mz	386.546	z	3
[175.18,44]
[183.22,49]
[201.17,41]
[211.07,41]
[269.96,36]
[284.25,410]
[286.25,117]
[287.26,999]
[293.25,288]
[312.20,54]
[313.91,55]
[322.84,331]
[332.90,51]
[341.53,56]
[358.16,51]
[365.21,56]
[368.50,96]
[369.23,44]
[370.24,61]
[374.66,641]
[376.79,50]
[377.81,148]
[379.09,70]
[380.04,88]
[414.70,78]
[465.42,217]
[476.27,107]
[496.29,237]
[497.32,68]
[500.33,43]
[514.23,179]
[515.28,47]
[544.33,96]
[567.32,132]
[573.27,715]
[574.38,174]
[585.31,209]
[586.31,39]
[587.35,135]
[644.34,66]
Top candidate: EVTALAPPTMK - 99%
Mods: none
Molecular formula: C51H88N12O16S
Residues whose order the peaks leave open: E1-V2, A4-L5, P8-K11
Peak assignments:
287.26 → y5^2+
573.27 → y5
284.25 → b6-H2O^2+
322.84 → y6^2+
293.25 → b6^2+
496.29 → b5-H2O
465.42 → y9^2+
585.31 → b6
514.23 → b5
574.38 → y5 isotope
567.32 → b6-H2O
476.27 → y4
414.70 → y8^2+
644.34 → y6
312.20 → b3-H2O
515.28 → b5 isotope
211.07 → b2-H2O
586.31 → b6 isotope

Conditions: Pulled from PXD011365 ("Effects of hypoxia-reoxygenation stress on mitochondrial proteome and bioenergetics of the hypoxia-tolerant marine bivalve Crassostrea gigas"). Organism: Magallana gigas. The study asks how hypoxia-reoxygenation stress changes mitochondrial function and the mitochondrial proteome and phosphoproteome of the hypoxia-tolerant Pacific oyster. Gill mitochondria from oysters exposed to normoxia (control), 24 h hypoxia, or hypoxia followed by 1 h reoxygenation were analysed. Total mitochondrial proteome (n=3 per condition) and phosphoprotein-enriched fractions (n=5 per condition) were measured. Sample details: material: gill mitochondria; extract: phosphoprotein-enriched mitochondrial proteins. Peptides were generated by digestion with trypsin. Expect fragment mass errors of up to 0.5 m/z.